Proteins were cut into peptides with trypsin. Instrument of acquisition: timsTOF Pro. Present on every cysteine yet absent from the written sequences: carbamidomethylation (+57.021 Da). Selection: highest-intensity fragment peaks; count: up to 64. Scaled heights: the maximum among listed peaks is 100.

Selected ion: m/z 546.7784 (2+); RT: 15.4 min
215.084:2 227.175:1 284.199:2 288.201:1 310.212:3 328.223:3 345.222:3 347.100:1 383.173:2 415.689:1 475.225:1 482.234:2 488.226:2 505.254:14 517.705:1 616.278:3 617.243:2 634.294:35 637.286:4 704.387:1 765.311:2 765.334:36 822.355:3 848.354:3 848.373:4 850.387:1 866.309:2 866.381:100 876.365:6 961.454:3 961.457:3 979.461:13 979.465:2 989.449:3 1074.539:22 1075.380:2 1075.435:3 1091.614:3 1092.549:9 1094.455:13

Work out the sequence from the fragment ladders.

For precursor m/z 546.7784 and charge 2+: neutral mass 1091.542 Da.

Here is the y series, read from the C-terminus and starting from water plus a proton (19.018):
y2 288.201: +269.183 = maybe L/I + R; order not shown
y3 345.222: +57.021 = G
y4 505.254: +160.032 = C(+57.02)
y5 634.294: +129.040 = E
y6 765.334: +131.040 = M
y7 866.381: +101.047 = T
y8 979.465: +113.084 = L/I
Mass difference, last y ion to MH+: 113.08 = L/I

Take a proton (1.007) as the start and read the b series from the N-terminus:
b2 227.175: +226.168 = tentatively L/I + L/I
b3 328.223: +101.048 = T

Partial sequence: LLTMECG(269.183 Da). I and L are not distinguished.

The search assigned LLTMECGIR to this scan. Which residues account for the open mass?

- IR: calculated 269.185, observed 269.183
Calculated mass 1091.547 Da; observed 1091.542 Da.

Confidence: 99%
Fragment ions:
288.201	y2
345.222	y3
505.254	y4
634.294	y5
765.334	y6
383.173	y6²⁺
866.381	y7
979.465	y8
227.175	b2
328.223	b3
488.226	y4-NH3
616.278	y5-H2O
848.373	y7-H2O
961.457	y8-H2O
310.212	b3-H2O
1092.549	prec
347.100	int. ECG